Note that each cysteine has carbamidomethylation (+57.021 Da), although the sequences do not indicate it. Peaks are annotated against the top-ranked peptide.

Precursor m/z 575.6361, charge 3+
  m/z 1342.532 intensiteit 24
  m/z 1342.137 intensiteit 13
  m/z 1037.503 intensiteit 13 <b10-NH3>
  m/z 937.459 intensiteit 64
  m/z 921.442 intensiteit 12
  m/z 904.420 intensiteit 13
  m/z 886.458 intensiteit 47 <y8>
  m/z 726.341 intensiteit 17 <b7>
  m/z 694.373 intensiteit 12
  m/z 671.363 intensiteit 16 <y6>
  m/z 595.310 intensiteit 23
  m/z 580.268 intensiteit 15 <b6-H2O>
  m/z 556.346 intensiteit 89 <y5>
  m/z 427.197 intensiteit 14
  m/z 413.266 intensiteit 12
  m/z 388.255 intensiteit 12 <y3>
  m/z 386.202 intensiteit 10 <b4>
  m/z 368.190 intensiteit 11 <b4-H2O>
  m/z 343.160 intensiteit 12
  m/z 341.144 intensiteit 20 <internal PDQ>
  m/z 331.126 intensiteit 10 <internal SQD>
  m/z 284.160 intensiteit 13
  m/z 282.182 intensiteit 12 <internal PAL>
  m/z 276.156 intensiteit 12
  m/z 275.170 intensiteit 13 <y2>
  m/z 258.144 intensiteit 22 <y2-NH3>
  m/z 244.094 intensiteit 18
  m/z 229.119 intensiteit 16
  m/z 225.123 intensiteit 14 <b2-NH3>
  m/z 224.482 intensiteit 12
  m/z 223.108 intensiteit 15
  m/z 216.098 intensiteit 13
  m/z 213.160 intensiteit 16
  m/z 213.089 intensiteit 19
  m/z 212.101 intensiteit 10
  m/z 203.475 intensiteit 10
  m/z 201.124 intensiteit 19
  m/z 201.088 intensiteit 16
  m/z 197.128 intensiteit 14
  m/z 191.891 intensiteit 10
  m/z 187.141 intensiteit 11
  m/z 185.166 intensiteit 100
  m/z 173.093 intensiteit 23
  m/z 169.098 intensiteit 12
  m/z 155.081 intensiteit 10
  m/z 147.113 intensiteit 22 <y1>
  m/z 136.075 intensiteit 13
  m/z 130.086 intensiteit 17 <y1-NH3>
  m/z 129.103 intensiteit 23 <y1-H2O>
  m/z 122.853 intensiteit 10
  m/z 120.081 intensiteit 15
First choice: QLGSPDQLSQDPALQK
Reliability: 99%
Competing matches: none in contention
PTMs: none
Elemental formula: C73H121N21O27
Calculated monoisotopic mass: 1723.8741 Da
Precursor mass error: +7.2 ppm
Explained intensity: 39%
Bonds covered: 8 of 15
Neutral mass: 1723.886 Da
Stretches of unproven order: Q1-S4, P5-Q7, S9-Q10, P12-A13

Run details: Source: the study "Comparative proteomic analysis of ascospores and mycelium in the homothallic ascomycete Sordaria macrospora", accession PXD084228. Species sampled: Sordaria macrospora. Recorded for this sample: genotype: wild type; medium: SWG medium. Digestion protease: trypsin. Instrument used: Q Exactive HF. Fragmentation used: HCD.